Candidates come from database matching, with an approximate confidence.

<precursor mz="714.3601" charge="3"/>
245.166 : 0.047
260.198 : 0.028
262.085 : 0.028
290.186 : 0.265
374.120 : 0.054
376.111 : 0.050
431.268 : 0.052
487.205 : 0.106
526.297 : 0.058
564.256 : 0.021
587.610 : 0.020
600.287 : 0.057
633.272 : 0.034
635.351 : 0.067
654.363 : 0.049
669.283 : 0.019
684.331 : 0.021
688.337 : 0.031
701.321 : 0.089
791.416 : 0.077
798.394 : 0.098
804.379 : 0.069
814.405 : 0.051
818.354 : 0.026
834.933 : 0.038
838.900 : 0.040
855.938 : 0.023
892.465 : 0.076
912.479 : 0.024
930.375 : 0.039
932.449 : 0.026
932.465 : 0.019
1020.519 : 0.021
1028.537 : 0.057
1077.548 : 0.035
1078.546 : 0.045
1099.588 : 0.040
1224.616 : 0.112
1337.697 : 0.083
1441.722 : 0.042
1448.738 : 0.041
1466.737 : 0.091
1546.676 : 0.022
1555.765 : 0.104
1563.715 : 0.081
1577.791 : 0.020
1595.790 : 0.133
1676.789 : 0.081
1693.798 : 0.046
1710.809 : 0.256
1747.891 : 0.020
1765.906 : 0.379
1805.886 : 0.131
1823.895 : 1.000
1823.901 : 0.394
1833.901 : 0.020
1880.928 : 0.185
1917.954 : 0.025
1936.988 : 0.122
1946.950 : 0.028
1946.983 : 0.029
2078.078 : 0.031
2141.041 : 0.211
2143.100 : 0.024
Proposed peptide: [+57.0215]-FIIDEELFGQTHQHELK
Probability: 85%
Also possible: none close
Mods: carbamidomethylation on the N-terminus
Error: -0.2 ppm
Cleavages seen: 14 of 16
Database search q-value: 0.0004
Taxon: Mus musculus
Stretches of unproven order: H14-E15, L16-K17
Fragment annotation:
- y_2, 260.198
- a_2, 290.186
- int(DEE), 374.120
- b_3, 431.268
- int(IDEE), 487.205
- y_4, 526.297
- y_5, 654.363
- y_6, 791.416
- y_13++, 798.394
- b_6, 804.379
- y_7, 892.465
- b_15-H2O++, 932.449
- y_8, 1020.519
- y_9, 1077.548
- y_9 iso1, 1078.546
- y_10, 1224.616
- y_11, 1337.697
- y_12-H2O, 1448.738
- y_12, 1466.737
- y_13-H2O, 1577.791
- y_13, 1595.790
- y_14-NH3, 1693.798
- y_14, 1710.809
- y_15-H2O, 1805.886
- y_15, 1823.895
- y_16, 1936.988

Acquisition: The sample analysed here came from Mus musculus. The digesting enzyme was trypsin. MS/MS on Q Exactive HF, fragmentation by CID.